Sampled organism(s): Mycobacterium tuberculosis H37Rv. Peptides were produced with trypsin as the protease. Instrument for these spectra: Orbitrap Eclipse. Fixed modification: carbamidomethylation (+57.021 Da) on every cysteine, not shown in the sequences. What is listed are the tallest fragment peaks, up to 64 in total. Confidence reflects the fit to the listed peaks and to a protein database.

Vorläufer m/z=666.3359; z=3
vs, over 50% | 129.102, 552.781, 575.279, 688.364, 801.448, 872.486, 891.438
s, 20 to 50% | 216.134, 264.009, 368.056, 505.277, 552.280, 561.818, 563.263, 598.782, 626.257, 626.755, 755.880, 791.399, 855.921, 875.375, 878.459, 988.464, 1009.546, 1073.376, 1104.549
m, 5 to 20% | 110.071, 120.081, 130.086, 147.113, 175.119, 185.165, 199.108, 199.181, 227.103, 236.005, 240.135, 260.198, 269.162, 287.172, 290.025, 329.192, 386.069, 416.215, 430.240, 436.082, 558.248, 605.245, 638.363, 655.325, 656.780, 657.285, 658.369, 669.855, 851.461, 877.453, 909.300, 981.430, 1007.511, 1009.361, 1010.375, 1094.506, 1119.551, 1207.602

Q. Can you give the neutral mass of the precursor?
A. 1995.986 Da, found by subtracting 1.00728 from the m/z and multiplying the difference by 3.

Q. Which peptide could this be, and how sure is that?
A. {"SKAEAGDTDIHALLPESSR": 0.99}

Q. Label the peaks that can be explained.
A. immonium H at 110.071, y(1) at 175.119, b(2)-NH3 at 199.108, b(2) at 216.134, int. PE at 227.103, b(3)-H2O at 269.162, b(3) at 287.172, b(4) at 416.215, y(9) 2+ at 505.277, y(5)-NH3 at 558.248, y(10) 2+ at 561.818, b(11) 2+ at 563.263, y(5) at 575.279, b(12) 2+ at 598.782, b(13) 2+ at 655.325, y(12) 2+ at 669.855, y(6) at 688.364, y(14) 2+ at 755.880, y(15) 2+ at 791.399, y(7) at 801.448, y(16) 2+ at 855.921, y(8) at 872.486, b(9) at 875.375, y(17) 2+ at 891.438, b(10) at 988.464, y(9) at 1009.546

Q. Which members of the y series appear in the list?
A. y1, y5, y6, y7, y8, y9, y10, y12, y14, y15, y16 and y17.

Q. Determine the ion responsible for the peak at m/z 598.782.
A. m/z 598.782 represents b(12) 2+, namely the first 12 residues (SKAEAGDTDIHA), charge 2+.

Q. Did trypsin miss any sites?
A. 1, after K2.

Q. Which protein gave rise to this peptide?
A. Biotin-dependent acetyl-/propionyl-coenzyme A carboxylase beta6 subunit (accD6, P9WQH5), residues 221 to 239.